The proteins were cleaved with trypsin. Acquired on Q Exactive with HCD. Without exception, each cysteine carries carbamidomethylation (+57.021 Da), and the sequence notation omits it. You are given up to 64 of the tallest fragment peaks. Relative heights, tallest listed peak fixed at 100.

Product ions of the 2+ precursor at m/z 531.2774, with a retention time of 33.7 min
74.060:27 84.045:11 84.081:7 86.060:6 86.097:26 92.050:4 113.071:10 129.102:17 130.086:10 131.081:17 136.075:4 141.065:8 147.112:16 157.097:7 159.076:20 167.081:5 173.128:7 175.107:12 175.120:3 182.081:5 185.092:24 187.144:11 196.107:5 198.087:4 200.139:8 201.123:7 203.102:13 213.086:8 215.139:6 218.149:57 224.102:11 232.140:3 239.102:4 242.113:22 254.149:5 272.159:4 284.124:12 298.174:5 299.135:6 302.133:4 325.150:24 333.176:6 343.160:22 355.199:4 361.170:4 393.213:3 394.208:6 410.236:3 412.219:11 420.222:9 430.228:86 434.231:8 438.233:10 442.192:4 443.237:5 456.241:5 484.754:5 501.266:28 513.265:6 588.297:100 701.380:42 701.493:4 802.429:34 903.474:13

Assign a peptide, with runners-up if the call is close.
GTTTLSAPDAK (high, 99%)

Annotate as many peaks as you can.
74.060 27 immonium T
84.045 11 unknown
84.081 7 immonium K-17
86.060 6 unknown
86.097 26 immonium L/I
92.050 4 unknown
113.071 10 unknown
129.102 17 y1-18
130.086 10 y1-17
131.081 17 a2
136.075 4 unknown
141.065 8 b2-18
147.112 16 y1
157.097 7 unknown
159.076 20 b2
167.081 5 unknown
173.128 7 unknown
175.107 12 int TT-28
175.120 3 unknown
182.081 5 unknown
185.092 24 int PD-28
187.144 11 int TL-28
196.107 5 unknown
198.087 4 unknown
200.139 8 y2-18
201.123 7 y2-17
203.102 13 int TT
213.086 8 int PD
215.139 6 int TL
218.149 57 y2
224.102 11 unknown
232.140 3 unknown
239.102 4 unknown
242.113 22 b3-18
254.149 5 int LSA-18
272.159 4 int LSA
284.124 12 int APD
298.174 5 unknown
299.135 6 unknown
302.133 4 unknown
325.150 24 unknown
333.176 6 y3
343.160 22 b4-18
355.199 4 unknown
361.170 4 b4
393.213 3 unknown
394.208 6 unknown
410.236 3 unknown
412.219 11 y4-18
420.222 9 unknown
430.228 86 y4
434.231 8 unknown
438.233 10 unknown
442.192 4 unknown
443.237 5 y9-18^2+
456.241 5 b5-18
484.754 5 unknown
501.266 28 y5
513.265 6 unknown
588.297 100 y6
701.380 42 y7
701.493 4 unknown
802.429 34 y8
903.474 13 y9

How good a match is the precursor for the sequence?
Theoretical m/z = 531.2773, thus error = +0.2 ppm.

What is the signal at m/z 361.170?
The signal at m/z 361.170 is annotated b4: the first 4 residues (GTTT), charge 1+.

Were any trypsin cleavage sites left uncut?
None.